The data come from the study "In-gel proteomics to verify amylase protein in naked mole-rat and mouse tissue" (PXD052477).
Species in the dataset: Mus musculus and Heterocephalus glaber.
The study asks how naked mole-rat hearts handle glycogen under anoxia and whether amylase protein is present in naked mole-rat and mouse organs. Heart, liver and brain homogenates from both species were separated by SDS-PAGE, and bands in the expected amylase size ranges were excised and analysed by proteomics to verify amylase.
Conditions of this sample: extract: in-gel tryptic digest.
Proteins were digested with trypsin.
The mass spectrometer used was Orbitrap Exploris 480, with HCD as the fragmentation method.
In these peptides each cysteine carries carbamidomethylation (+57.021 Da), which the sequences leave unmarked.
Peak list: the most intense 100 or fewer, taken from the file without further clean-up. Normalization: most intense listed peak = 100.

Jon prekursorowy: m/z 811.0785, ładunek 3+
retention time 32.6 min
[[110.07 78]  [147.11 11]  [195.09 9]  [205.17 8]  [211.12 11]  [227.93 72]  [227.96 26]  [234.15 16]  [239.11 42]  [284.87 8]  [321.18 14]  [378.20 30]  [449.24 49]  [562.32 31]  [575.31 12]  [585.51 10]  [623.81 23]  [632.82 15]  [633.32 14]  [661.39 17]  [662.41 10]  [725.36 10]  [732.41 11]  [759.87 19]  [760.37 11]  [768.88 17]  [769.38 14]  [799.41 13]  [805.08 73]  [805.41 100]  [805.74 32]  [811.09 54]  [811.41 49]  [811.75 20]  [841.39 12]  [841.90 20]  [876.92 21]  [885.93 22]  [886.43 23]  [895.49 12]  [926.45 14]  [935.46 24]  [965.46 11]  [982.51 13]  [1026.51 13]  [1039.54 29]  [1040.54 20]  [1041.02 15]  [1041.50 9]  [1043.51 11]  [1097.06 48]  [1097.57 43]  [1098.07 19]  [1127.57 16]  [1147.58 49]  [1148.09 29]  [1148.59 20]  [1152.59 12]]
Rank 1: HTLTVRDAGPTDQGSYAVIAGSSK (0.99)
Molecular formula: C103H167N31O37; Protein's organism: Heterocephalus glaber; Measured neutral mass: 2430.214 Da
Peaks accounted for:
- prec-H2O³⁺+i, 805.41
- H immonium, 110.07
- prec-H2O³⁺, 805.08
- y5, 449.24
- y23²⁺, 1147.58
- y22²⁺, 1097.06
- y22²⁺+i, 1097.57
- b2, 239.11
- y6, 562.32
- y4, 378.20
- y23²⁺+i, 1148.09
- y11, 1039.54
- b18²⁺, 935.46
- b17²⁺+i, 886.43
- b12-H2O²⁺, 623.81
- b17²⁺, 885.93
- b17-H2O²⁺, 876.92
- y11+i, 1040.54
- b16-NH3²⁺, 841.90
- y23²⁺+2i, 1148.59
- y22²⁺+2i, 1098.07
- b15-H2O²⁺, 759.87
- y7, 661.39
- b15²⁺, 768.88
- y2, 234.15
- b12²⁺, 632.82
- y3, 321.18
- b15²⁺+i, 769.38
- y13-NH3²⁺, 633.32
- b18-H2O²⁺, 926.45
- y10, 982.51
- y9, 895.49
- b11²⁺, 575.31
- b16-H2O²⁺, 841.39
- y1, 147.11
- a2, 211.12
- b15-H2O²⁺+i, 760.37
- b14²⁺, 725.36